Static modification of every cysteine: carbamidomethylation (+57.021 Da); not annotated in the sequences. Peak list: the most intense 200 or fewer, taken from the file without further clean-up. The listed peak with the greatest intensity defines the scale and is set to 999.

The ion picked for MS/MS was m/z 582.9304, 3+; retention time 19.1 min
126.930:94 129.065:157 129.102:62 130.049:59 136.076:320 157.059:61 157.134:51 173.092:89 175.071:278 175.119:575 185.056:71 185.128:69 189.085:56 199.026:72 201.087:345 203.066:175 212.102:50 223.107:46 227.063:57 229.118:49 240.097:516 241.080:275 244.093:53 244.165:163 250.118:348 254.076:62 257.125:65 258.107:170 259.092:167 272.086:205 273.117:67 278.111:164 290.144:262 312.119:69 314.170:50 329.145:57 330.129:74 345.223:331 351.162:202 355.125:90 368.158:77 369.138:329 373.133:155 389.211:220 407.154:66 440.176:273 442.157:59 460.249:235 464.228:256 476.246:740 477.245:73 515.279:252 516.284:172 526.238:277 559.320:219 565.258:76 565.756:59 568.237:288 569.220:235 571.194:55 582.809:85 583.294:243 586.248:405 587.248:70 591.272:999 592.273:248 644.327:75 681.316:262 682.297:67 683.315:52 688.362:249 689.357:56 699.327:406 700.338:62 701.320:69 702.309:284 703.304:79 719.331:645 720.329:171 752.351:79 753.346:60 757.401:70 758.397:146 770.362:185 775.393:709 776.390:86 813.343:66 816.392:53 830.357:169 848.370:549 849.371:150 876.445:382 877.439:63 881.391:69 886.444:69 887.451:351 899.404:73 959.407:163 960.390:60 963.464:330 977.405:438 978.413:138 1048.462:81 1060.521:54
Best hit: QQEAELAEEQDSVDR
Confidence in the match: secure
Other candidates: none in contention
Calculated mass: 1745.7704 Da
Precursor error: -0.6 ppm
Explained intensity: 62%
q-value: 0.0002
Marked peaks:
y1	175.119
y2	290.144
y3	389.211
y4	476.246
y5	591.272
y6	719.331
y7	848.370
y8	977.405
y9	1048.462
y12^2	681.316
b2	257.125
b5	586.248
b6	699.327
b7	770.362
b8	899.404
y2-NH3	273.117
y6-H2O	701.320
y6-NH3	702.309
y6-H2O^2	351.162
y7-H2O	830.357
y8-H2O	959.407
y8-NH3	960.390
b2-NH3	240.097
b3-H2O	368.158
b3-NH3	369.138
b4-NH3	440.176
b5-H2O	568.237
b5-NH3	569.220
b6-NH3	682.297
b7-H2O	752.351
b8-H2O	881.391
LA-CO internal	157.134
EA-CO internal	173.092
DS-CO internal	175.071
DS-H2O internal	185.056
LA internal	185.128
EA internal	201.087
DS internal	203.066
EE-H2O internal	241.080
QD internal	244.093
QE internal	258.107
EE internal	259.092
EAE-H2O internal	312.119
AEL internal	314.170
QEA internal	329.145
EAE internal	330.129
EQD-H2O internal	355.125
EQD internal	373.133
y4 M+1	477.245
b5 M+1	587.248
y5 M+1	592.273
y6 M+1	720.329
y7 M+1	849.371
y8 M+1	978.413

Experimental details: Digestion was done with trypsin. MS2 fragmentation method: HCD.